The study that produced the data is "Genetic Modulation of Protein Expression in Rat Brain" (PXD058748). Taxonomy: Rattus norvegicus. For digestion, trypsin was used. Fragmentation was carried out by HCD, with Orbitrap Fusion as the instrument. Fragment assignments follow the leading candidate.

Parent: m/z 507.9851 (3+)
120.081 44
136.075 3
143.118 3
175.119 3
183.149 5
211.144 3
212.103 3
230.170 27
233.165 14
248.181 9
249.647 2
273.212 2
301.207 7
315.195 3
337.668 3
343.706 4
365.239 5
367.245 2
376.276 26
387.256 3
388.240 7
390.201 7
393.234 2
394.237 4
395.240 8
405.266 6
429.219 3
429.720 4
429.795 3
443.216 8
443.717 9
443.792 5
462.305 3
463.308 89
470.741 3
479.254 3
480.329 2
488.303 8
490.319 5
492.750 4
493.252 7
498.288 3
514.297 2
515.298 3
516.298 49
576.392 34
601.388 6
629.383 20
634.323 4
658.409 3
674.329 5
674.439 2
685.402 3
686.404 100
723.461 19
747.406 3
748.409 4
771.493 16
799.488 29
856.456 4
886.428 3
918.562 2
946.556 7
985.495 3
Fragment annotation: 120.08 -> imm F, 230.17 -> cleaved tag, 273.21 -> a1, 301.21 -> b1, 376.28 -> y1, 388.24 -> b2, 463.31 -> y2, 488.30 -> a3, 498.29 -> b3-H2O, 516.30 -> b3, 576.39 -> y3, 601.39 -> a4, 629.38 -> b4, 658.41 -> a5, 686.40 -> b5, 723.46 -> y4, 771.49 -> a6, 799.49 -> b6, 918.56 -> a7, 946.56 -> b7
Rank 1: (tmt)-ASQLGIFISK(tmt) (prob. 99%)
PTMs: a TMT 6/10/11-plex tag on the N-terminus and a TMT 6/10/11-plex tag on K10
Monoisotopic mass: 1520.9332 Da
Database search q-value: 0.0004